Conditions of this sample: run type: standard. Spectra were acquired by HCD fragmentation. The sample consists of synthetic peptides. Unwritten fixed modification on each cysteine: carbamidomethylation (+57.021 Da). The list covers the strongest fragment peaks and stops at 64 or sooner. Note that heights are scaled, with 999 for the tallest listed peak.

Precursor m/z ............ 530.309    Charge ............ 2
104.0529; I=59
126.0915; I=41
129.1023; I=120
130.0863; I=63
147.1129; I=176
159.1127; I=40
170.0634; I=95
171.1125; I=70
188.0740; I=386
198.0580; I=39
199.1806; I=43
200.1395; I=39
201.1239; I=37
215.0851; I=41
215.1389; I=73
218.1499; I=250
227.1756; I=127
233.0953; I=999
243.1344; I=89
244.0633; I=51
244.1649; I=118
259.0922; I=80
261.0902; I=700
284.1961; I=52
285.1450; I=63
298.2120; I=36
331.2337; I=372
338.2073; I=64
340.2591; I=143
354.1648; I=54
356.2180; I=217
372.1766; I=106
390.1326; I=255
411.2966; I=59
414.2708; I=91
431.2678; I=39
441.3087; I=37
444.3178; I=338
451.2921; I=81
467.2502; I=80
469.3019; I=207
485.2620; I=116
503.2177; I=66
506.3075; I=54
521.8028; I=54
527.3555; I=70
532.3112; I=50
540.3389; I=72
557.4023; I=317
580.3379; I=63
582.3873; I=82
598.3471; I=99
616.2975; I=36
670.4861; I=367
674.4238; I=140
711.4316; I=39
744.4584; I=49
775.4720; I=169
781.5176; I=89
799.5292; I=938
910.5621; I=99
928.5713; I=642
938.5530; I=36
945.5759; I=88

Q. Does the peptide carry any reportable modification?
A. Nope.

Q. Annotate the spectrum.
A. y1 at 147.1129, y2 at 218.1499, y3 at 331.2337, y4 at 444.3178, y5 at 557.4023, y6 at 670.4861, y7 at 799.5292, y8 at 928.5713, b2 at 261.0902, b3 at 390.1326, b4 at 503.2177, b5 at 616.2975, y1-H2O at 129.1023, y1-NH3 at 130.0863, y2-H2O at 200.1395, y2-NH3 at 201.1239, y7-H2O at 781.5176, y8-H2O at 910.5621, a2 at 233.0953, int(LL-CO) at 199.1806, int(EL-CO) at 215.1389, int(LL) at 227.1756, int(EL) at 243.1344, int(EE) at 259.0922, int(LLA) at 298.2120, int(ELL-H2O) at 338.2073, int(LLL) at 340.2591, int(EEL-H2O) at 354.1648, int(ELL) at 356.2180, int(EEL) at 372.1766, int(LLLA) at 411.2966, int(ELLL) at 469.3019, int(EELL) at 485.2620, M immonium at 104.0529

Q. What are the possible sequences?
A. MEELLLLAK - 99%

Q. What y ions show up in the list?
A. y1, y2, y3, y4, y5, y6, y7 and y8.

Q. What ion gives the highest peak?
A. That's a2 at m/z 233.0953, in other words the first 2 residues (ME), charge 1+, minus CO.

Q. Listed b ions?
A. b2, b3, b4 and b5.